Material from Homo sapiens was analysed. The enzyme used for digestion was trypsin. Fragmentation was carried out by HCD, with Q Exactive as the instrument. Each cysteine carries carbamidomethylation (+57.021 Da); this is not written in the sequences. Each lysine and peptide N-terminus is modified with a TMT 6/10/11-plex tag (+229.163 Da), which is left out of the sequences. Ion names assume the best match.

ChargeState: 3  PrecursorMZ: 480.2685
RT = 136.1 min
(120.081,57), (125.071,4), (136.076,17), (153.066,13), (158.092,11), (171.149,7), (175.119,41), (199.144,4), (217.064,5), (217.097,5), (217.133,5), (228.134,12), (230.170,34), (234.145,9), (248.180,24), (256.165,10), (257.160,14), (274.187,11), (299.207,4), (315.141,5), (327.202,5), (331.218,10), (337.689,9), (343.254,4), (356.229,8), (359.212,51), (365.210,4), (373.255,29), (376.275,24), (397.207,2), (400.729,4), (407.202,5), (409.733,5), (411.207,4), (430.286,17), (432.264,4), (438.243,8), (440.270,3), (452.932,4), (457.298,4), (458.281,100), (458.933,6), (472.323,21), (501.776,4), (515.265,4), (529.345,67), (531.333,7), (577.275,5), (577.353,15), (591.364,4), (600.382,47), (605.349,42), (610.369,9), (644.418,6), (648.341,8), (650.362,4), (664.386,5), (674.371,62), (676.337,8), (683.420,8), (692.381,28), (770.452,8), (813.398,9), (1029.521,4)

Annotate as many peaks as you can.
b2: 458.28
y5: 529.35
b4-H2O: 674.37
immonium F: 120.08
b1: 359.21
y6: 600.38
b3: 605.35
y1: 175.12
intact tag: 230.17
y3: 373.26
b4: 692.38
y4: 472.32
a2: 430.29
a3: 577.35
y2-NH3: 257.16
internal AGV: 228.13
y2: 274.19
y1-NH3: 158.09
internal GVV: 256.17
a1: 331.22
y7-CH4SO: 683.42
y8-CH4SO: 770.45
y3-NH3: 356.23
internal VV-CO: 171.15
precursor-CH4SO 3+: 458.93
internal AGVV: 327.20
a4: 664.39
internal VV: 199.14
b2-H2O: 440.27

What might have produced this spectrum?
EVFSM(ox)AGVVVR, 99%

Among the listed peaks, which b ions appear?
b1, b2, b3 and b4.

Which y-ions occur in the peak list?
y1, y2, y3, y4, y5 and y6.

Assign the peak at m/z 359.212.
At m/z 359.212: b1, corresponding to the first residue (E), charge 1+.

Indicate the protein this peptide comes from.
Heterogeneous nuclear ribonucleoprotein M (HNRNPM, P52272), residues 222 to 232.